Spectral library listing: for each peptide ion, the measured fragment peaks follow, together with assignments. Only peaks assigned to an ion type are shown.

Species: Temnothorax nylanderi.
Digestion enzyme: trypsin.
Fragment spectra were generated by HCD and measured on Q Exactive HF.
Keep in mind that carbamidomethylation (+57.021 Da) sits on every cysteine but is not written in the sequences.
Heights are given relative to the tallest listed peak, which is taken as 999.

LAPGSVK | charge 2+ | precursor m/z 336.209
558.327	63 <y6>
487.288	321 <y5>
390.237	168 <y4>
341.185	70 <int(PGSV)>
244.148	366 <y5++>
242.112	167 <int(PGS)>
185.129	161 <b2>
157.134	437 <a2>
147.113	116 <y1>
130.086	59 <y1-NH3>
129.103	117 <y1-H2O>
86.097	999 <imm L/I>
84.081	84 <imm K-NH3>
ID confidence: fairly high, 90%

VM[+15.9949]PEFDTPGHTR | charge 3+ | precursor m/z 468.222
1059.486	355 <y9>
930.433	590 <y8>
783.377	229 <y7>
668.348	529 <y6>
567.300	999 <y5>
489.196	412 <int(PEFD)>
470.246	318 <y4>
284.155	274 <y5++>
276.167	142 <y2>
219.113	223 <a2>
175.119	364 <y1>
ID confidence: high, 99%